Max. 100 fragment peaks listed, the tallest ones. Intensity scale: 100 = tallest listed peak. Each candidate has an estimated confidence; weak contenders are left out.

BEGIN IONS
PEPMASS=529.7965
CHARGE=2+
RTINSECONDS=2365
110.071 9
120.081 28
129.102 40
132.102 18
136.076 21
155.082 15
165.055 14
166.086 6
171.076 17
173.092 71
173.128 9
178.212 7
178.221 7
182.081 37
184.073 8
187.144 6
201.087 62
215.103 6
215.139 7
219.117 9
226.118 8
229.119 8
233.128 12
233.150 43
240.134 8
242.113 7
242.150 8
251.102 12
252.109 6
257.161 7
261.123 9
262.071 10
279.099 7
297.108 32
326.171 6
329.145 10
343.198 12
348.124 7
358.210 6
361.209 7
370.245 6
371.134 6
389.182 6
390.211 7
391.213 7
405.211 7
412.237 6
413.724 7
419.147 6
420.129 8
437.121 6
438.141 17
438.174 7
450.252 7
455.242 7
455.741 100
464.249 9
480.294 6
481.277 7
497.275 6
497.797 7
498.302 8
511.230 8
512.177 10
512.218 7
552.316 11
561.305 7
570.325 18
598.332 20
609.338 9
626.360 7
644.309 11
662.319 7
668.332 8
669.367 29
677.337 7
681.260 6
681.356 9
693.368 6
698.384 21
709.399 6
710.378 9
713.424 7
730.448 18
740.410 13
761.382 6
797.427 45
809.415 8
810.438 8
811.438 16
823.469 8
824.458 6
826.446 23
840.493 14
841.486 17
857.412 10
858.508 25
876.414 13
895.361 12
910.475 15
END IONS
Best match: AEQKLQQTL
Estimated probability: 99%
Mods: none | Molecular formula: C45H79N13O16 | Theoretical neutral mass: 1057.5768 Da | Error: +1.6 ppm | Explained intensity: 34% | Bond coverage: 6 of 8 | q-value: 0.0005 | Source protein: Liprin-alpha-1 (PPFIA1, Q13136) | Location: 374-382 | Species: Homo sapiens | Order taken from the database: A1-E2, K4-L5
Identified fragments: {"132.102": "y_1", "173.092": "a_2", "201.087": "b_2", "215.139": "y_2-H2O", "233.150": "y_2", "242.150": "internal LQ", "257.161": "internal QK", "329.145": "b_3", "343.198": "y_3-H2O", "361.209": "y_3", "370.245": "internal QKL", "405.211": "b_7-NH3++", "413.724": "b_7++", "455.242": "b_8-H2O++", "464.249": "b_8++", "498.302": "internal QKLQ", "552.316": "b_5-H2O", "570.325": "b_5", "681.356": "b_6-NH3", "698.384": "b_6", "713.424": "y_6-NH3", "730.448": "y_6", "809.415": "b_7-NH3", "826.446": "b_7", "840.493": "y_7-H2O", "841.486": "y_7-NH3", "858.508": "y_7"}

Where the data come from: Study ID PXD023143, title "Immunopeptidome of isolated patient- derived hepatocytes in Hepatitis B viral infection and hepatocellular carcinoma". The sample was obtained from Homo sapiens. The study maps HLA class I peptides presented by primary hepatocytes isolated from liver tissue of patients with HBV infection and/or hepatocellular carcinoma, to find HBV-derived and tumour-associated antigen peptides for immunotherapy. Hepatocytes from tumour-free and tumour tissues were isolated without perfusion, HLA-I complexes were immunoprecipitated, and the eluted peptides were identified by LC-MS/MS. Enzyme field: none; sample not digested. MS instrument: Orbitrap Fusion Lumos | fragmentation: HCD.